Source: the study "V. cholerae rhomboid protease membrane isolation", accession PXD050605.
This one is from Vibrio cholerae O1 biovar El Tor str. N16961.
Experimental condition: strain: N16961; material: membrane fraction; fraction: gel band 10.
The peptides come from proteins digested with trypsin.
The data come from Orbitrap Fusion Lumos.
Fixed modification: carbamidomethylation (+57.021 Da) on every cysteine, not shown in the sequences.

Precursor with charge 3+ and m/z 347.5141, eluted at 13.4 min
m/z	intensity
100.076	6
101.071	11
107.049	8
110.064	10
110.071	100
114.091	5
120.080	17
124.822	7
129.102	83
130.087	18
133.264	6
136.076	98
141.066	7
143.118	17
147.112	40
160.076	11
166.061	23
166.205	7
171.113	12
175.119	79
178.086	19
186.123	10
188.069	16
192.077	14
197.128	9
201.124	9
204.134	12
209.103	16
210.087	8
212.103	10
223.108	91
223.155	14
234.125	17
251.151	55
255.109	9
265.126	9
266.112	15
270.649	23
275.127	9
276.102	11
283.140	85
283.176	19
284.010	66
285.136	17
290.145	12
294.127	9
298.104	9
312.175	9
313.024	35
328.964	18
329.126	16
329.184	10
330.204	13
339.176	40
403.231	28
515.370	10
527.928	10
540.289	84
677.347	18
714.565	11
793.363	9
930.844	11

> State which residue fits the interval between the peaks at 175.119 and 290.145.
A difference of 115.026 is observed; it matches aspartate (D), residue mass 115.027.

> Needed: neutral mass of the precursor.
Neutral mass = 3 × (m/z − 1.00728) = 1039.520 Da.

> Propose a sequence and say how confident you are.
SYLHHLDR (very strong, 99%)

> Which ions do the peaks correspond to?
Imm-H at 110.071, Imm-Y at 136.076, y1 at 175.119, a2 at 223.108, y4²⁺ at 270.649, y2 at 290.145, y5²⁺ at 339.176, y3 at 403.231, y4 at 540.289, y5 at 677.347

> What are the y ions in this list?
y1, y2, y3, y4 and y5.